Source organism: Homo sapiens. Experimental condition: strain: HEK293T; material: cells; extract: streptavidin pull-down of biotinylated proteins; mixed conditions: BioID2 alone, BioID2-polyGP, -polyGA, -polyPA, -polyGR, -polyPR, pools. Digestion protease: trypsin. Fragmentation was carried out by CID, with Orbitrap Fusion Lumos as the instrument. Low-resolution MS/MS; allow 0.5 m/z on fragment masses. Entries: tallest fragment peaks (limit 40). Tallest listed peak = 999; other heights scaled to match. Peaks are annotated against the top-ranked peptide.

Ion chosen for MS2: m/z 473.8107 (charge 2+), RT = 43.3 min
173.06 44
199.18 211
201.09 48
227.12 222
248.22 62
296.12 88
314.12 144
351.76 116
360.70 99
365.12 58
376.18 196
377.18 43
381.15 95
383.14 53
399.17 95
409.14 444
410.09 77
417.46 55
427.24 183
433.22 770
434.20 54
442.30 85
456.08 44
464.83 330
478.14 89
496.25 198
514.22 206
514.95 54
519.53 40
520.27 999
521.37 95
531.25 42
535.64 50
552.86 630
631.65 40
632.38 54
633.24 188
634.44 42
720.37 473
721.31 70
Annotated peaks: 376.18 y1 | 433.22 y2 | 520.27 y3 | 633.24 y4 | 720.37 y5 | 360.70 y5++ | 227.12 b2 | 314.12 b3 | 427.24 b4 | 514.22 b5 | 351.76 y5-H2O++ | 296.12 b3-H2O | 409.14 b4-H2O | 496.25 b5-H2O | 199.18 a2 | 399.17 a4 | 464.83 prec-H2O++ | 377.18 y1 M+1 | 410.09 b4-H2O M+1 | 434.20 y2 M+1 | 521.37 y3 M+1 | 721.31 y5 M+1
Candidates, best first:
* LLSISGK(tmt) (99%)
Modifications: a TMT 6/10/11-plex tag on K7
Chemical formula: C40[13C]4H80N9[15N]O12
Monoisotopic mass: 945.6062 Da
Mass error: +0.7 ppm
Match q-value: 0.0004